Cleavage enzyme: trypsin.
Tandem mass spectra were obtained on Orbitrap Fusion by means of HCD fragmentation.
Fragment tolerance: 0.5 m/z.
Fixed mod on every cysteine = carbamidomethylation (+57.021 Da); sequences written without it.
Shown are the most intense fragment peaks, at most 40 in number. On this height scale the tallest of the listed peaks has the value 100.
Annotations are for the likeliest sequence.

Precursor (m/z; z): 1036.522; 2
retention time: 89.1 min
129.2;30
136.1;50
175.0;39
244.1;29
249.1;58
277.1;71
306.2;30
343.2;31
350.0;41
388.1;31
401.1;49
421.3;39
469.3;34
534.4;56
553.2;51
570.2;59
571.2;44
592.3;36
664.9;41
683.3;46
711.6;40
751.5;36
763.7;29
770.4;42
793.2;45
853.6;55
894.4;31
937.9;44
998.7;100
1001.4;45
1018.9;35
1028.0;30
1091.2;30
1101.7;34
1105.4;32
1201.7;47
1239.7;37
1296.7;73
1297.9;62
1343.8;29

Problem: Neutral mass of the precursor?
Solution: Take the m/z, subtract 1.00728, multiply what remains by 2, and you get 2071.029 Da.

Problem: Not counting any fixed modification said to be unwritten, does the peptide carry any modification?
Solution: Negative.

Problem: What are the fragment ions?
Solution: 175.0 [y1 +R]; 306.2 [y2 +M]; 469.3 [y3 +Y]; 570.2 [y4 +T]; 683.3 [y5 +I]; 853.6 [y7 +GI]; 1239.7 [y11]; 1296.7 [y12 +G]; 277.1 [b2 +LY]; 388.1 [b3-H2O]; 1001.4 [b10-H2O]; 249.1 [a2]; 136.1 [imm Y]; 1297.9 [y12 isotope]

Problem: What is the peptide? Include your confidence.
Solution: LYEGVDVGGETVGIITYMR (99%)

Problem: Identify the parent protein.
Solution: DNA topoisomerase 1 (topA, A0AAX3WAC4), residues 287 to 305.

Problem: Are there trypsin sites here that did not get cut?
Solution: The peptide contains none.

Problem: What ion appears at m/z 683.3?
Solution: m/z 683.3 is due to y5, that is, the last 5 residues (ITYMR), charge 1+.

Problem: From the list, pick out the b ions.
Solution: b2.